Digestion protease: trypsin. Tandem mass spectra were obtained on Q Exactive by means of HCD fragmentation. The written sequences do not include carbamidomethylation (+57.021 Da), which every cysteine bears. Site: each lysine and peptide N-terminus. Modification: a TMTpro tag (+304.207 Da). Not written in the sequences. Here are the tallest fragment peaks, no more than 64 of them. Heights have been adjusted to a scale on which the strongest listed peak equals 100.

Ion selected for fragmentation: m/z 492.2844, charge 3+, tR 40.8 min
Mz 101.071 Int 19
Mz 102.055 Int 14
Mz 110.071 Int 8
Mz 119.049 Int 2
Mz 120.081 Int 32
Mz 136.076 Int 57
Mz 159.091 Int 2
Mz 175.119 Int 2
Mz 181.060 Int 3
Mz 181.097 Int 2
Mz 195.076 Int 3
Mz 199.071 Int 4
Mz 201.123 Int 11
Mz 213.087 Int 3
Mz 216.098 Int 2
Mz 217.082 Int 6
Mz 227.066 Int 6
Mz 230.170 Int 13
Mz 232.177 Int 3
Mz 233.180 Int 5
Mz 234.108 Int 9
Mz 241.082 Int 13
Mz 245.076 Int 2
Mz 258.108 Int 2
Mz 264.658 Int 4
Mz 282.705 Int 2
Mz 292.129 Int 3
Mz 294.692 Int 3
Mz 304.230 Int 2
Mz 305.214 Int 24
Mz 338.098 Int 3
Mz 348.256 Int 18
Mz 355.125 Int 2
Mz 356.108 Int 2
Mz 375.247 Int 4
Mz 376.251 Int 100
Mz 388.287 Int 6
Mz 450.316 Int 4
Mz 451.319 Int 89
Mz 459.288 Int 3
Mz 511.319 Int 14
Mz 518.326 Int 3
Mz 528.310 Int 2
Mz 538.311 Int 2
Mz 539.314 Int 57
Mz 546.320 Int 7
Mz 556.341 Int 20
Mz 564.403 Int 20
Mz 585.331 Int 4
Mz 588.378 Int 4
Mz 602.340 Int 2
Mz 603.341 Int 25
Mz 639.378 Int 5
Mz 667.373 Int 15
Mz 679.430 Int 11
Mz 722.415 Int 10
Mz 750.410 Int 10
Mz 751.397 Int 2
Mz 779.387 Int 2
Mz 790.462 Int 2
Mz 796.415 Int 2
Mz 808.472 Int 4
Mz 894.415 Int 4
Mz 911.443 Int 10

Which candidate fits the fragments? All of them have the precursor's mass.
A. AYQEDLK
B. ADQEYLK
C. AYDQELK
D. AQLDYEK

Chosen: A (AYQEDLK). Matched ions (b and y): 10 for A, 5 for B, 6 for C and 2 for D.

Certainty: 99%
Matched peaks: y1 (451.319) | y2 (564.403) | y2 2+ (282.705) | y3 (679.430) | y4 (808.472) | b1 (376.251) | b2 (539.314) | b3 (667.373) | b4 (796.415) | b5 (911.443) | y4-H2O (790.462) | b4-NH3 (779.387) | b5-NH3 (894.415) | a1 (348.256) | a2 (511.319) | a3 (639.378) | internal-ED-CO (217.082) | internal-ED-H2O (227.066) | internal-ED (245.076) | internal-QE (258.108) | internal-YQ (292.129) | imm. Q (101.071) | imm. E (102.055) | imm. Y (136.076) | cleaved tag (305.214)